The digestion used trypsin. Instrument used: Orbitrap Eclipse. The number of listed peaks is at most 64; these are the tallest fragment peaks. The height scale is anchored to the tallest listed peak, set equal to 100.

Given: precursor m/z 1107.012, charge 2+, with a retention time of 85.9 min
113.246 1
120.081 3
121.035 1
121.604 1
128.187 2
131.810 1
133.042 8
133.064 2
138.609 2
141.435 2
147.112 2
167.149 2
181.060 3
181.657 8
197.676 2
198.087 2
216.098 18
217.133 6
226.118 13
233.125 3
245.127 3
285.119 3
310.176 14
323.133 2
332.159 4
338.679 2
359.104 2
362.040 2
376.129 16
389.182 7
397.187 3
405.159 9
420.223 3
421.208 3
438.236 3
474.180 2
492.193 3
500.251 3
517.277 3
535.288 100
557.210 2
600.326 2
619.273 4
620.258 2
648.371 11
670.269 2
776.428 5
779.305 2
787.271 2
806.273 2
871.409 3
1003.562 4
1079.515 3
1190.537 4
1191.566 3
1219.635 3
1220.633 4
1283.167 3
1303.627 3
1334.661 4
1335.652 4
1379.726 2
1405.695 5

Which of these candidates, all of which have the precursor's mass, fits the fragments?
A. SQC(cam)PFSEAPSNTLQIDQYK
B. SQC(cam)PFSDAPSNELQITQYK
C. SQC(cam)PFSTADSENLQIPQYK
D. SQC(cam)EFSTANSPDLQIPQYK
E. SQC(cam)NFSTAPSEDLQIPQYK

C: SQC(cam)PFSTADSENLQIPQYK. Matching the b and y ions to the spectrum gives 6 for A, 6 for B, 13 for C, 8 for D and 9 for E.

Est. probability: 99%
Fragment matches: 120.08 = F immonium | 133.04 = C(cam) immonium | 147.11 = y1 | 198.09 = b2-H2O | 216.10 = b2 | 217.13 = internal PF-CO | 226.12 = internal PQ | 245.13 = internal PF | 310.18 = y2 | 332.16 = internal PFS | 359.10 = b3-NH3 | 376.13 = b3 | 389.18 = internal PQY | 405.16 = internal C(cam)PF | 420.22 = y3-H2O | 421.21 = y3-NH3 | 438.24 = y3 | 492.19 = internal C(cam)PFS | 517.28 = y4-H2O | 535.29 = y4 | 619.27 = internal PFSTAD | 620.26 = b5 | 648.37 = y5 | 776.43 = y6 | 1003.56 = y8 | 1219.64 = y10 | 1334.66 = y11 | 1405.70 = y12